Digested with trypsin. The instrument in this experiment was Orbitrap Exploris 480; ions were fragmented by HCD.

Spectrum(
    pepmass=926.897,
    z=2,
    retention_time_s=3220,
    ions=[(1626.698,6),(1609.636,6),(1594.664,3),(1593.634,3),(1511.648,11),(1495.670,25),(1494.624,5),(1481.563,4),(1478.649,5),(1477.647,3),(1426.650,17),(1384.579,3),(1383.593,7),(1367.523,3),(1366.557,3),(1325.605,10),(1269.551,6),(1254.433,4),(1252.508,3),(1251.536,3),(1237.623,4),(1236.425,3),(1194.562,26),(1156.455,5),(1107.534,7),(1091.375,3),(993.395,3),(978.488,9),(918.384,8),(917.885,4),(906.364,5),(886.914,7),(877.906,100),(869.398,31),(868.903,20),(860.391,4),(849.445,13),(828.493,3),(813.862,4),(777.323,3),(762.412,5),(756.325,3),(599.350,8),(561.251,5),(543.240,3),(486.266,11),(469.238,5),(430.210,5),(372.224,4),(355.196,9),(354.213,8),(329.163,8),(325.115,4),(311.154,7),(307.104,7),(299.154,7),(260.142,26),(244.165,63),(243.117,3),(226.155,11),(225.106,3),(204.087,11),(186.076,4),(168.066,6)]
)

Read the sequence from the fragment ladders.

The uncharged mass of the precursor at m/z 926.897 (2+) is 1851.779 Da.

In the y series, reading runs from the C-terminus and begins at water plus a proton (19.018):
y2 244.165: +225.147 = a gap (could be K + P, in either order)
y3 372.224: +128.059 = Q
y4 486.266: +114.042 = N
y5 599.350: +113.084 = L/I
y6 762.412: +163.062 = Y
y7 849.445: +87.033 = S
y8 978.488: +129.043 = E
y9 1107.534: +129.046 = E
y10 1194.562: +87.028 = S
y11 1325.605: +131.043 = M
y12 1426.650: +101.045 = T
y13 1593.634: +166.984 = S(+79.97)
From the final y ion to the full peptide (MH+): 259.15 = a gap (could be K + M, in either order)

b series read N-terminus first; origin at a proton (1.007):
b2 260.142: +259.135 = a gap (could be K + M, in either order)
b? 1091.375: +831.233 = residues not identified by this step
b? 1254.433: +163.058 = Y
b? 1367.523: +113.090 = L/I
b? 1481.563: +114.040 = N
b? 1609.636: +128.073 = Q
Last b -> MH+ - H2O (whole peptide): 225.14 = a gap (could be K + P, in either order)

Sequence with mass gaps: [259.135]S(ph)TMSEESYLNQ[225.147]. Any L could be I.

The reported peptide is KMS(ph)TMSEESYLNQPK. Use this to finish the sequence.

259.135 Da is KM, whose residues add up to 259.135.
225.147 Da is PK, whose residues add up to 225.148.
Peptide mass: 1851.778 Da (calculated).

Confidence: high, 98%
Assigned peaks:
244.165 y2
372.224 y3
486.266 y4
599.350 y5
762.412 y6
849.445 y7
978.488 y8
1107.534 y9
1194.562 y10
1325.605 y11
1426.650 y12
1593.634 y13
260.142 b2
1091.375 b9
1254.433 b10
1367.523 b11
1481.563 b12
1609.636 b13
226.155 y2-H2O
354.213 y3-H2O
355.196 y3-NH3
469.238 y4-NH3
1495.670 y13-H3PO4
1626.698 y14-H3PO4
813.862 y14-H3PO4++
243.117 b2-NH3
329.163 b3-H3PO4
430.210 b4-H3PO4
561.251 b5-H3PO4
777.323 b7-H3PO4
906.364 b8-H3PO4
993.395 b9-H3PO4
1156.455 b10-H3PO4
1236.425 b10-H2O
1269.551 b11-H3PO4
1383.593 b12-H3PO4
1511.648 b13-H3PO4
756.325 b13-H3PO4++
877.906 precursor-H3PO4++
917.885 precursor-H2O++
918.384 precursor-NH3++